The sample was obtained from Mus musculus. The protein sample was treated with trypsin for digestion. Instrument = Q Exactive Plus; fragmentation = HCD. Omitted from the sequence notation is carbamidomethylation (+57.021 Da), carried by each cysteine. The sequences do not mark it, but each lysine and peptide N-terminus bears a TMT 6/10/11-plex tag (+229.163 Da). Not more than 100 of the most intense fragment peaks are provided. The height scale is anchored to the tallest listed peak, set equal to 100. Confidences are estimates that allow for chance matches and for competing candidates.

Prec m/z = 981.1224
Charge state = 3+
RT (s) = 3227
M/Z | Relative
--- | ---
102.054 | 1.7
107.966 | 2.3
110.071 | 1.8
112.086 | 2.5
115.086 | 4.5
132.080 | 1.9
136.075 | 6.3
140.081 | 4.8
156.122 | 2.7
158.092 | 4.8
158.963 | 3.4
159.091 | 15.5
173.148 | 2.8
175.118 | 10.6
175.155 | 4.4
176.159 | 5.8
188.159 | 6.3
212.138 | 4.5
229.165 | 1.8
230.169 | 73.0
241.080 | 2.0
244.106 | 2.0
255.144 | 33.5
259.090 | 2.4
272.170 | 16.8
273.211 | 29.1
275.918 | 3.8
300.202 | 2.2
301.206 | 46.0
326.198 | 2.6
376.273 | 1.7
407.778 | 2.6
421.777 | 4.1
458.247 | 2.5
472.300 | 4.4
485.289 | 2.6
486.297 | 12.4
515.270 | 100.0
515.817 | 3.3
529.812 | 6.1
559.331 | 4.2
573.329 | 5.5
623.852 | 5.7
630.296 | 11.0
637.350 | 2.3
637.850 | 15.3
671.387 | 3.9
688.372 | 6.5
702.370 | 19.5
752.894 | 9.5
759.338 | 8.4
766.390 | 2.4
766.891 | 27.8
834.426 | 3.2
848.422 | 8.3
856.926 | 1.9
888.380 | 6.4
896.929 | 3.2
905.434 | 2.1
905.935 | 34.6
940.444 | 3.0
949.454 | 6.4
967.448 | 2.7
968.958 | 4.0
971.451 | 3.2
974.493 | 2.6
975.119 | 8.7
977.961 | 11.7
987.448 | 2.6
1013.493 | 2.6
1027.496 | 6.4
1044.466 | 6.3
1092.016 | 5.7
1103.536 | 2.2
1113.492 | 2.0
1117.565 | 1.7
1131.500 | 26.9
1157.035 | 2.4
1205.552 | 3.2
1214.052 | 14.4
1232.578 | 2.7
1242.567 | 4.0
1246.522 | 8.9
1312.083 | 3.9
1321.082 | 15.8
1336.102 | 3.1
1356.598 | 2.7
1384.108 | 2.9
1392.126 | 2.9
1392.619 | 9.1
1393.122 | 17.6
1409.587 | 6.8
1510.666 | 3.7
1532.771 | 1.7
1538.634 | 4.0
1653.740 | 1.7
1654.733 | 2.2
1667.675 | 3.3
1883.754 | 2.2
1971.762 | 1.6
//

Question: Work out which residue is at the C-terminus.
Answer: R = arginine.

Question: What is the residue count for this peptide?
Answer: 22 residues.

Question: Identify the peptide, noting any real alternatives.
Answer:
  APSKESSEEEYDSGVEEDGWPR	confident

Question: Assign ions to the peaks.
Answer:
ion	m/z
y1	175.118
y2	272.170
y3	458.247
y4	515.270
y5	630.296
y6	759.338
y7	888.380
y8	987.448
y9	1044.466
y10	1131.500
y11	1246.522
y12	1409.587
y13	1538.634
y14	1667.675
y16	1883.754
y21++	1321.082
b1	301.206
b3	485.289
b4++	421.777
b5++	486.297
b6++	529.812
b7++	573.329
b8++	637.850
b9++	702.370
b10	1532.771
b10++	766.891
b11++	848.422
b12++	905.935
b13++	949.454
b14++	977.961
b15++	1027.496
b16++	1092.016
b18++	1214.052
b19++	1242.567
y1-NH3	158.092
y2-NH3	255.144
y10-H2O	1113.492
y21-H2O++	1312.083
b12-H2O++	896.929
b13-H2O++	940.444
b14-H2O++	968.958
a1	273.211
precursor-H2O+++	975.119
int. EE-H2O	241.080
int. GW	244.106
int. EE	259.090
int. PSKE	671.387
immonium E	102.054
immonium R-NH3	112.086
immonium Y	136.075
immonium W	159.091
intact tag	230.169

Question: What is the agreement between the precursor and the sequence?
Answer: The calculated m/z comes out at 981.1295, for an error of -7.2 ppm.

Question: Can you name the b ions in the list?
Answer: b1, b3, b4, b5, b6, b7, b8, b9, b10, b11, b12, b13, b14, b15, b16, b18 and b19.